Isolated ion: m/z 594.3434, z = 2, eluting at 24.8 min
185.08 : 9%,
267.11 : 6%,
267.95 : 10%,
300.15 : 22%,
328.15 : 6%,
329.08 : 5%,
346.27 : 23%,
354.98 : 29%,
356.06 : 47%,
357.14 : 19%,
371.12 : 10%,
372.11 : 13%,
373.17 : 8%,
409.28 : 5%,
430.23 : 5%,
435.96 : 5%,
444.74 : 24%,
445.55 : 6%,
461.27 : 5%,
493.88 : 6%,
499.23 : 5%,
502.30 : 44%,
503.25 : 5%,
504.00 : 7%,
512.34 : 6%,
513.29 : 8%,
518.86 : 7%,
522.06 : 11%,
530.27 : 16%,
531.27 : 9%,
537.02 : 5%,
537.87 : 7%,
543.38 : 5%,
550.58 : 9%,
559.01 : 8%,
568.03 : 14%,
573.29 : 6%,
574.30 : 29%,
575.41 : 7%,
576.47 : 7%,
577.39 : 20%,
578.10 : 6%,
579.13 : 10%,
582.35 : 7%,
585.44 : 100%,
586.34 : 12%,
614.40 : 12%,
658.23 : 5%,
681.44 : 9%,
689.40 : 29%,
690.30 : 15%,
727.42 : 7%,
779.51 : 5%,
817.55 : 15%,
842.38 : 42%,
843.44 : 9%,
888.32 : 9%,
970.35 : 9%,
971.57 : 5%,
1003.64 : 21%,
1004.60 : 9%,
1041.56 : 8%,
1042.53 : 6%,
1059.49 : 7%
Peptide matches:
* AIDAKDLDKAK [99%]
Mods: none
Elemental formula: C51H90N14O18
Mass error: +13.9 ppm
Matched intensity: 56%
Cleavages seen: 10 of 10
Order not fixed by the main ion series: none
Labelled peaks:
585.44: p-H2O^2
502.30: y9^2
842.38: b8
689.40: y6
574.30: y5
444.74: y8^2
346.27: y3
300.15: b3
1003.64: y9
690.30: y6 M+1
817.55: y7
614.40: b6
371.12: b4
888.32: y8
843.44: b8 M+1
185.08: b2
1004.60: y9 M+1
970.35: b9
1041.56: b10
559.01: y10^2
575.41: y5 M+1
727.42: b7
1042.53: b10 M+1
409.28: y7^2
461.27: y4
499.23: b5

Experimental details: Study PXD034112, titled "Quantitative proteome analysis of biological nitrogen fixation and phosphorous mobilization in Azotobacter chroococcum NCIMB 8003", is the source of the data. Sample conditions: organism: Azotobacter chroococcum; strain: NCIMB 8003; material: cells. Protein digestion was performed with trypsin. Fragmentation: CID; instrument: Orbitrap Fusion. Fragment tolerance: 0.5 m/z.